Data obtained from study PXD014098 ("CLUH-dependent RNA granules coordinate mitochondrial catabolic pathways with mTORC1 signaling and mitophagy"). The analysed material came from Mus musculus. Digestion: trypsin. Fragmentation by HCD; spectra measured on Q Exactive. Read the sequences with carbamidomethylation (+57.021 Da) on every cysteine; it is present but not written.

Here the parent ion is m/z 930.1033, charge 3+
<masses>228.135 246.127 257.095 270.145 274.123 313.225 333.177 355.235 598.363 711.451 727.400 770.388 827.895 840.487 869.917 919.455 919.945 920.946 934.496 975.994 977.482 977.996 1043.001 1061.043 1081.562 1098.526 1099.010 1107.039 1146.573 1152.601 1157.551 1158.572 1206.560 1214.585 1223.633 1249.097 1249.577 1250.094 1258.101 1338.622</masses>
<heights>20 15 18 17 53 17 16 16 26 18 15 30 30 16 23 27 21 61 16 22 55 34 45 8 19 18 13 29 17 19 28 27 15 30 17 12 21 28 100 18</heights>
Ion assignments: 1258.101 (y21^2); 920.946 (y15^2); 977.482 (y16^2); 274.123 (b2); 1043.001 (y17^2); 770.388 (y13^2); 827.895 (y14^2); 1214.585 (y20^2); 1107.039 (y18^2); 1157.551 (y19^2); 1249.577 (y21-17^2); 1098.526 (y18-17^2); 1223.633 (y10); 333.177 (y3); 246.127 (a2); 1249.097 (y21-18^2)
Candidate: LCSNTQMLWDQTSSEIREIYGEK (confident, 99%)
Modified residues: only the fixed ones
Monoisotopic mass: 2787.2844 Da
Precursor mass error: +1.3 ppm
Matched intensity: 54%
Bond coverage: 11 of 22
Observed mass: 2787.288 Da
Order not shown by the fragments: L1-C2, Q11-S13, S14-Y20, G21-K23